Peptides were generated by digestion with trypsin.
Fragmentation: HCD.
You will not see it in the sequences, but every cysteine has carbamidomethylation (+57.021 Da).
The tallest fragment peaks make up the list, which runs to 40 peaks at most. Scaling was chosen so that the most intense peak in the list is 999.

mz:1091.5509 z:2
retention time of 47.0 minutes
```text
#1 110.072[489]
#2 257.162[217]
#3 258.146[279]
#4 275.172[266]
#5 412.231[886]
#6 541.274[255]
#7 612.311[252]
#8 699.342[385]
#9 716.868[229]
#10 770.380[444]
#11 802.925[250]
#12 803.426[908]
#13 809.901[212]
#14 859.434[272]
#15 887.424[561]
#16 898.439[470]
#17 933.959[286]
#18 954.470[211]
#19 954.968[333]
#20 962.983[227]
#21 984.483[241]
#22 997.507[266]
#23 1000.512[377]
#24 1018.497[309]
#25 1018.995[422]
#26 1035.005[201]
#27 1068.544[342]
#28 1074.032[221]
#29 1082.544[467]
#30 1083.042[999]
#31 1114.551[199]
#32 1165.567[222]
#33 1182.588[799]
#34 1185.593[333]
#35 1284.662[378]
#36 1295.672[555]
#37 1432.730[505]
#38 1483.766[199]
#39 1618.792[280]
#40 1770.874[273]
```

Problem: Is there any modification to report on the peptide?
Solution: No, nothing to report.

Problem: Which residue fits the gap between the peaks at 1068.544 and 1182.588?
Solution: The spacing of 114.044 matches asparagine (N), whose residue mass is 114.043.

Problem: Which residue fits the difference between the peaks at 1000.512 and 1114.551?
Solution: Peak-to-peak difference 114.039; matches asparagine (N), residue mass 114.043.

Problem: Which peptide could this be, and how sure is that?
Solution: {"ITTTFGEHLNAVQASAEHQK": "99%"}

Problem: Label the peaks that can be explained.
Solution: 110.072 (imm H); 257.162 (y2-H2O); 258.146 (y2-NH3); 275.172 (y2); 412.231 (y3); 541.274 (y4); 612.311 (y5); 699.342 (y6); 716.868 (y13 2+); 770.380 (y7); 809.901 (y15 2+); 859.434 (a8); 887.424 (b8); 898.439 (y8); 933.959 (y17 2+); 954.470 (b18 2+); 954.968 (b18 2+ iso1); 984.483 (y18 2+); 997.507 (y9); 1000.512 (b9); 1018.497 (b19 2+); 1018.995 (b19 2+ iso1); 1035.005 (y19 2+); 1068.544 (y10); 1082.544 (parent-H2O 2+); 1083.042 (parent-NH3 2+); 1114.551 (b10); 1165.567 (y11-NH3); 1182.588 (y11); 1185.593 (b11); 1284.662 (b12); 1295.672 (y12); 1432.730 (y13); 1483.766 (b14); 1618.792 (y15); 1770.874 (b17)

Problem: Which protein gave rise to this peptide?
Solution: Nucleoporin NDC1 (NDC1, Q9BTX1), residues 645 to 664.

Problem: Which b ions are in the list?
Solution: b8, b9, b10, b11, b12, b14, b17, b18 and b19.

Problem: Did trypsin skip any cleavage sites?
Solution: No missed sites.